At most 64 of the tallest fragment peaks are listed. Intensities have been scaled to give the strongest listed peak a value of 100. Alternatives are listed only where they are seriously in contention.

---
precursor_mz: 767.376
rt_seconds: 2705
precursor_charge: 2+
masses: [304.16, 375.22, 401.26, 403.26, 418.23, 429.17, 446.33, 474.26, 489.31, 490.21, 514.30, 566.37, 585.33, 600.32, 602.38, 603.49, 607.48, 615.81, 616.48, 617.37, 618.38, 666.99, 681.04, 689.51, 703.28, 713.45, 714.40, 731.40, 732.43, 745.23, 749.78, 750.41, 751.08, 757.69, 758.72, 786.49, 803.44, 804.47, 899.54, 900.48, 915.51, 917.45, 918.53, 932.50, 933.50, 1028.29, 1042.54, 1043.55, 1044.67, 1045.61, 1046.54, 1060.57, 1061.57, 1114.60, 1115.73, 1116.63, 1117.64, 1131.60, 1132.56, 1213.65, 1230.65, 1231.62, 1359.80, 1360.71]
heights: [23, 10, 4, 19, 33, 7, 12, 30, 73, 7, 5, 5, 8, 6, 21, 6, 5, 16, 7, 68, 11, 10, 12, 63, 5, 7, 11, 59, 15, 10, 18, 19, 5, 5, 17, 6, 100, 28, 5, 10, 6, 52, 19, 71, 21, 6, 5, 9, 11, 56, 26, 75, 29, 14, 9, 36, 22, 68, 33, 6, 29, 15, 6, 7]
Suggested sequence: GVFVAQEWQANER
Confidence in the match: 0.99
PTMs: none
Monoisotopic mass: 1532.7372 Da
Bonds covered: 9 of 12
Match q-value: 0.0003
Labelled peaks: 418.23 -> y3 | 489.31 -> y4 | 617.37 -> y5 | 803.44 -> y6 | 932.50 -> y7 | 1060.57 -> y8 | 1131.60 -> y9 | 566.37 -> y9^2+ | 615.81 -> y10^2+ | 689.51 -> y11^2+ | 403.26 -> b4 | 474.26 -> b5 | 602.38 -> b6 | 731.40 -> b7 | 917.45 -> b8 | 1045.61 -> b9 | 1116.63 -> b10 | 401.26 -> y3-NH3 | 600.32 -> y5-NH3 | 786.49 -> y6-NH3 | 915.51 -> y7-NH3 | 1042.54 -> y8-H2O | 1043.55 -> y8-NH3 | 1114.60 -> y9-NH3 | 1360.71 -> y11-NH3 | 585.33 -> b6-NH3 | 713.45 -> b7-H2O | 714.40 -> b7-NH3 | 899.54 -> b8-H2O | 900.48 -> b8-NH3 | 375.22 -> a4 | 446.33 -> a5 | 304.16 -> y2 or b3 | 1230.65 -> y10 or b11 | 758.72 -> parent-H2O^2+ | 490.21 -> y4 isotope | 603.49 -> b6 isotope | 618.38 -> y5 isotope | 732.43 -> b7 isotope | 804.47 -> y6 isotope | 918.53 -> b8 isotope | 933.50 -> y7 isotope | 1046.54 -> b9 isotope | 1061.57 -> y8 isotope | 1115.73 -> y9-NH3 isotope | 1117.64 -> b10 isotope | 1132.56 -> y9 isotope

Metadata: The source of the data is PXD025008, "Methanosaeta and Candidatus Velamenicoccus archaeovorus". Sample details: run type: fraction series; organism: Methanosaeta and Candidatus Velamenicoccus archaeovorus (enrichment culture); material: cells; medium: methanogenic medium with limonene as carbon source; fraction: gel slice 10. Digestion was done with trypsin. Acquired on LTQ Orbitrap Velos with CID. MS2 resolution: low (0.5 m/z tolerance).